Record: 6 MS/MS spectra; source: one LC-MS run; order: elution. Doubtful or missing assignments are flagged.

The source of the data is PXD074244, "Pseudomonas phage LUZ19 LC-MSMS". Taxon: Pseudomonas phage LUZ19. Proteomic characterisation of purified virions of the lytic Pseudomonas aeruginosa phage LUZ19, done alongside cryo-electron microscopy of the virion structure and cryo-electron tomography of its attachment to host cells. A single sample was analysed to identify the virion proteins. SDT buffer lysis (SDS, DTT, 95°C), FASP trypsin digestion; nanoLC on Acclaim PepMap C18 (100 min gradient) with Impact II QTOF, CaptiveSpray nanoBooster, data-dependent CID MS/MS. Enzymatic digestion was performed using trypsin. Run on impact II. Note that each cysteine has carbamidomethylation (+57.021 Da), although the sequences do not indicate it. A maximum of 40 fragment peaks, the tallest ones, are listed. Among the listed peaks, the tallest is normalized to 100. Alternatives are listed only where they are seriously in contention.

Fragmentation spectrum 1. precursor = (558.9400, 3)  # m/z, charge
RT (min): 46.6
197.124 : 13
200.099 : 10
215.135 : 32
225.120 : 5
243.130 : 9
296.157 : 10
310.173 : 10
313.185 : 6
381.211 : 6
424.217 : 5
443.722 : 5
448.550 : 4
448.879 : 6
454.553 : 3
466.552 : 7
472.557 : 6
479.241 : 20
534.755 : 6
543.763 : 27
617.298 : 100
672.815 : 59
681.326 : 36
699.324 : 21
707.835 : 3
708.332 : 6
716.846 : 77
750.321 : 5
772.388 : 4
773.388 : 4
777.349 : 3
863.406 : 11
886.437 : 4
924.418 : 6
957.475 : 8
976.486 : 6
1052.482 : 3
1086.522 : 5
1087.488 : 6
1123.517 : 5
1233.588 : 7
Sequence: ELAQFEAYRGEAYK, probability 99%
Peaks accounted for: 215.135 [a2], 225.120 [b2-H2O], 243.130 [b2], 296.157 [b3-H2O], 310.173 [y2], 313.185 [internal LAQ], 381.211 [y3], 424.217 [b4-H2O], 443.722 [y7++], 454.553 [y11+++], 479.241 [y8++], 534.755 [y9-H2O++], 543.763 [y9++], 617.298 [y10++], 672.815 [y11-NH3++], 681.326 [y11++], 707.835 [y12-H2O++], 708.332 [y12-NH3++], 716.846 [y12++], 773.388 [y13++], 886.437 [y7], 957.475 [y8], 1086.522 [y9], 1233.588 [y10]

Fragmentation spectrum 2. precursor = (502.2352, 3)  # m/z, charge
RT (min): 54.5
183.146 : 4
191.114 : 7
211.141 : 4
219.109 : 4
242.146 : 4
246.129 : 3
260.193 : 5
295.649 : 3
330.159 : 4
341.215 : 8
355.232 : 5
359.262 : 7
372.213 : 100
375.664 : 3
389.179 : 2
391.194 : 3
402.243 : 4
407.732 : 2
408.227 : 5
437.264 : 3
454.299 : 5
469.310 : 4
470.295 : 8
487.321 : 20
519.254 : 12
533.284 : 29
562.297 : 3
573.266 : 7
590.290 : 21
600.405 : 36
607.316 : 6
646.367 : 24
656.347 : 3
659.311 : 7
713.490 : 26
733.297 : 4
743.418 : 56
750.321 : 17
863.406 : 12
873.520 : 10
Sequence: DTAFGDELHSLSGR, probability 60%
Peaks accounted for: 656.347 [y6]

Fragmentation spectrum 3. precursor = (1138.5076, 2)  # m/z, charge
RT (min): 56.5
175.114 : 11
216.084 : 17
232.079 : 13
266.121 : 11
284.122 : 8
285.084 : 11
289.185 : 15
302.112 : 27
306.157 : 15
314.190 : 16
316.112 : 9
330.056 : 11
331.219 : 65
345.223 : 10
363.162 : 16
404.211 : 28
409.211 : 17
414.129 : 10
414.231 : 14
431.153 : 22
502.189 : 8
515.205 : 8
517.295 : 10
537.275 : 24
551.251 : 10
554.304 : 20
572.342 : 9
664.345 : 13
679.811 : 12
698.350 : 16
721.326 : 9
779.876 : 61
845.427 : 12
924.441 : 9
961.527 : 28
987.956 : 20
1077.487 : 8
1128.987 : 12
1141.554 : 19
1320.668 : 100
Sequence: WDEATDTYSLNELEYDRR, probability 90%
Peaks accounted for: 302.112 [b2], 314.190 [y2-NH3], 316.112 [internal DEA], 331.219 [y2], 431.153 [b3], 502.189 [b4], 721.326 [y5-NH3], 779.876 [y12++], 987.956 [y16++], 1077.487 [y8-NH3]

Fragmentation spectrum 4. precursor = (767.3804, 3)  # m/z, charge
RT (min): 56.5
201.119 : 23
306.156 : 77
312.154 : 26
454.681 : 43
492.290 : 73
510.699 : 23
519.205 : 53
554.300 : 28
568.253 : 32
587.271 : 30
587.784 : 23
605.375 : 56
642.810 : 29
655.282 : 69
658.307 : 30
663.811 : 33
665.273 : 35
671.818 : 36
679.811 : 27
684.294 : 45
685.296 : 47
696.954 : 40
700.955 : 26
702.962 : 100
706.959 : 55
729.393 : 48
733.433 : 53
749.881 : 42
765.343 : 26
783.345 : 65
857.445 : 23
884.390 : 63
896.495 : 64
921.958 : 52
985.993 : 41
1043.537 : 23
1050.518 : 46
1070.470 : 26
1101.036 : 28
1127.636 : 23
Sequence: VTEQESKPVQMM(ox)YQIGLFR, probability 90% or VTEQESKPVQM(ox)MYQIGLFR, probability 5%
Too few site-determining ions to place the modification firmly.
Peaks accounted for for the leading candidate: 312.154 [b3-H2O], 492.290 [y4], 587.271 [b5], 587.784 [y9++], 605.375 [y5], 733.433 [y6], 749.881 [y12++], 857.445 [y14++], 896.495 [y7], 921.958 [y15++], 985.993 [y16++], 1043.537 [y8], 1050.518 [y17++], 1101.036 [y18++]

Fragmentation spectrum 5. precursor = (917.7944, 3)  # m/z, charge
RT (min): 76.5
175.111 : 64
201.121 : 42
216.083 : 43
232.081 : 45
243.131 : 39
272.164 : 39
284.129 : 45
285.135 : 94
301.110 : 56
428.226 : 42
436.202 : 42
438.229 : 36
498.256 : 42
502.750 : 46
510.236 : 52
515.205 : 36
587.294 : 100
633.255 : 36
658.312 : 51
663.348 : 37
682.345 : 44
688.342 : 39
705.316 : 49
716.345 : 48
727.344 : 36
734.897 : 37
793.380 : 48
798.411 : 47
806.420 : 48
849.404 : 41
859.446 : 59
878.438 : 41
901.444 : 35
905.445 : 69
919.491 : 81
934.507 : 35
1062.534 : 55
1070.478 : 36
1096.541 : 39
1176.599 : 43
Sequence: NADVDIHLEEHLGIVDKHFAYTSK, probability 90%
Peaks accounted for: 301.110 [b3], 498.256 [y4], 515.205 [b5], 878.438 [b8], 1062.534 [y18++], 1096.541 [y9], 1176.599 [y20++]

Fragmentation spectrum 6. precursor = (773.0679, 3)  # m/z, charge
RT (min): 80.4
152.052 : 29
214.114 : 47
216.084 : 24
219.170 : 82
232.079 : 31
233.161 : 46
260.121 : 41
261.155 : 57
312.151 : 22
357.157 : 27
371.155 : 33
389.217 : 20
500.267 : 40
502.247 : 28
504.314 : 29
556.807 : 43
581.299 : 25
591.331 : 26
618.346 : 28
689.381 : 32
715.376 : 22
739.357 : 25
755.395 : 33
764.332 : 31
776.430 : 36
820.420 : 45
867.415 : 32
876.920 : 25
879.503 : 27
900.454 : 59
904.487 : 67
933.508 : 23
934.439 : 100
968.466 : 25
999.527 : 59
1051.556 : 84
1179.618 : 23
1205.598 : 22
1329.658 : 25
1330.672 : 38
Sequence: FPQGTLAGQVLATVGLICNSDR, probability 90%
Peaks accounted for: 715.376 [b7], 764.332 [y6], 900.454 [b9], 934.439 [y8], 999.527 [b10], 1205.598 [y11]